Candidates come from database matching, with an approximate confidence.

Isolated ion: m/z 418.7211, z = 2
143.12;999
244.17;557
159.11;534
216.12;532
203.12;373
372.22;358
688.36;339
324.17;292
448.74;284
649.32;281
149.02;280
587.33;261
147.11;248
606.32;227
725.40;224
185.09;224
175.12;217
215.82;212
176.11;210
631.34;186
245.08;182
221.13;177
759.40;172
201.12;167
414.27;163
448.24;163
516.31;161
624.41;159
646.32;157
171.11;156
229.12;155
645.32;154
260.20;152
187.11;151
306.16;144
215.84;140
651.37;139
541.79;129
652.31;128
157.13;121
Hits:
#1 MVSFPQK: moderate
#2 FGDIVER selected as M+1: very weak
Another sequence also explains some of the peaks.
Observed mass: 835.428 Da
Ion assignments for the first candidate:
| m/z | ion |
|---|---|
| 147.11 | y1 |
| 372.22 | y3 |
| 606.32 | y5 |
| 688.36 | y6-NH3 |
| 203.12 | a2 |

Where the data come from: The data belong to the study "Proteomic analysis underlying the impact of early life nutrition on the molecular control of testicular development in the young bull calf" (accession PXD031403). The sample analysed here came from Bos taurus. Sample conditions: material: testes parenchyma. Proteins were subjected to digestion with trypsin. Acquisition: HCD on Q Exactive.